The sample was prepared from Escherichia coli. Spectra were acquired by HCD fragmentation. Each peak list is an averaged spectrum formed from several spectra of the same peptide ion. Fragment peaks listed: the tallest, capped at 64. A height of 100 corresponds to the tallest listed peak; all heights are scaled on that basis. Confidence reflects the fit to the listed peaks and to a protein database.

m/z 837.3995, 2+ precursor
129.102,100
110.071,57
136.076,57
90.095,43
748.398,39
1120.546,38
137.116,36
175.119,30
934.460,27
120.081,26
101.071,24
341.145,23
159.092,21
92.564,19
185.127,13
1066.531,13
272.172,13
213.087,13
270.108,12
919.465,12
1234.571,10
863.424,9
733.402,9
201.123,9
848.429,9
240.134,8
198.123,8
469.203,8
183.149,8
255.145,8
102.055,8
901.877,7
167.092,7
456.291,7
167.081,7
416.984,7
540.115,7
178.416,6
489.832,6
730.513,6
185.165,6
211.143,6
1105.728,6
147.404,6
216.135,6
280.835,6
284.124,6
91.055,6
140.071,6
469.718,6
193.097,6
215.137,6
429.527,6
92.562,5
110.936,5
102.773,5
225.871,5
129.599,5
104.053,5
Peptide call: Q[-17.0265]AEKNWADYEALPR
Confidence: 0.99
Not ruled out: none in contention
Modified residues: cyclisation to pyroglutamate on Q1 | Theoretical neutral mass: 1672.7845 Da | Explained intensity: 30% | Bond coverage: 7 of 13 | Protein match: Methyl-accepting chemotaxis protein I (tsr, P02942) | Residues: 100-113 | Species: Escherichia coli
Peak labels: 102.055 is imm E | 136.076 is imm Y | 159.092 is imm W | 175.119 is y1 | 255.145 is y2-NH3 | 272.172 is y2 | 284.124 is a3 | 456.291 is y4 | 748.398 is y6 | 863.424 is y7 | 934.460 is y8 | 1120.546 is y9